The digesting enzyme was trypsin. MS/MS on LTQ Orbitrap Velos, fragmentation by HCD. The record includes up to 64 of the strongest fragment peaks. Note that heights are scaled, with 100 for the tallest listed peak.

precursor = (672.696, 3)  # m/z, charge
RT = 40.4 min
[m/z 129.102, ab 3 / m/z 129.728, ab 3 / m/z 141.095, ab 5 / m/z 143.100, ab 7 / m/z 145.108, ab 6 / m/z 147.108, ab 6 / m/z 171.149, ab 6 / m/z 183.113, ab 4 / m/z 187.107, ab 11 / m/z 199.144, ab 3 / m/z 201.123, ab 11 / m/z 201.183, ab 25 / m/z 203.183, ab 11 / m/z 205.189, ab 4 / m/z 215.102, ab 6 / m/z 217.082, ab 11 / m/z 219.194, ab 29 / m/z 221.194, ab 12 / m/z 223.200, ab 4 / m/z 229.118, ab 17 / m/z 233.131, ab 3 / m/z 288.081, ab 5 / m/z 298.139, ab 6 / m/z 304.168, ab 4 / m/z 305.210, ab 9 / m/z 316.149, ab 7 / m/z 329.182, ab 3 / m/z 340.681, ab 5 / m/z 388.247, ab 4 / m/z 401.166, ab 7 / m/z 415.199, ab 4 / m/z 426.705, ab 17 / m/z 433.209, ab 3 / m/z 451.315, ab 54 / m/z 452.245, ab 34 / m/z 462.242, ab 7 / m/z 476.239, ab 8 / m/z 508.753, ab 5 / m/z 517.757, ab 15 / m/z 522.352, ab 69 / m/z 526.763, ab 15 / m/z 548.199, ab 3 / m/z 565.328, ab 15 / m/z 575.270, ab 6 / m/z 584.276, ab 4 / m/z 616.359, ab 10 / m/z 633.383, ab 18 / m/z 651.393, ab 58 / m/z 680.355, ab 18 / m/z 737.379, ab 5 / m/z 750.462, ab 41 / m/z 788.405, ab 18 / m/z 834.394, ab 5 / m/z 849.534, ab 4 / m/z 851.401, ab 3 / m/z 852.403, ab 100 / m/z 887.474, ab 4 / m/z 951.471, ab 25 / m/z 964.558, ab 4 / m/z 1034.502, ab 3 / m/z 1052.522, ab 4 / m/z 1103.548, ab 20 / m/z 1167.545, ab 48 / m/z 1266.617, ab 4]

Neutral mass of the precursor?
2015.066 Da, found by subtracting 1.00728 from the m/z and multiplying the difference by 3.

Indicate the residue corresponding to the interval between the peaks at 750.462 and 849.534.
The gap equals 99.072 and corresponds to valine (V), which has a residue mass of 99.068.

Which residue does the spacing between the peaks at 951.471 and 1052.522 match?
The spacing comes out at 101.051. That corresponds to threonine (T), residue mass 101.048.

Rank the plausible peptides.
[iTRAQ8plex]-M[Oxidation]LDGDVTDVVEAK[iTRAQ8plex] - 0.99

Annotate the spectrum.
| m/z | ion |
|---|---|
| 171.149 | int. VV-CO |
| 183.113 | int. VT-H2O |
| 187.107 | int. DV-CO |
| 199.144 | int. VV |
| 201.123 | int. VT |
| 215.102 | int. DV |
| 217.082 | int. TD |
| 229.118 | int. LD |
| 288.081 | int. DGD |
| 298.139 | int. DVT-H2O |
| 305.210 | tag ion |
| 316.149 | int. DVT |
| 401.166 | int. LDGD |
| 451.315 | y1 |
| 452.245 | b1 |
| 522.352 | y2 |
| 565.328 | b2 |
| 616.359 | b3-CH4SO |
| 633.383 | y3-H2O |
| 651.393 | y3 |
| 680.355 | b3 |
| 737.379 | b4 |
| 750.462 | y4 |
| 788.405 | b5-CH4SO |
| 834.394 | b5-H2O |
| 849.534 | y5 |
| 852.403 | b5 |
| 887.474 | b6-CH4SO |
| 951.471 | b6 |
| 964.558 | y6 |
| 1034.502 | b7-H2O |
| 1052.522 | b7 |
| 1103.548 | b8-CH4SO |
| 1167.545 | b8 |
| 1266.617 | b9 |

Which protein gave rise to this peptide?
Proprotein convertase subtilisin/kexin type 6 (Pcsk6, Q63415, Rattus norvegicus), residues 259 to 271 (other genes whose proteins hold it: 1).

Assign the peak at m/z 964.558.
Ion y6 is the peak at m/z 964.558: the last 6 residues (DVVEAK), charge 1+.

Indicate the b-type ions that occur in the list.
b1, b2, b3, b4, b5, b6, b7, b8 and b9.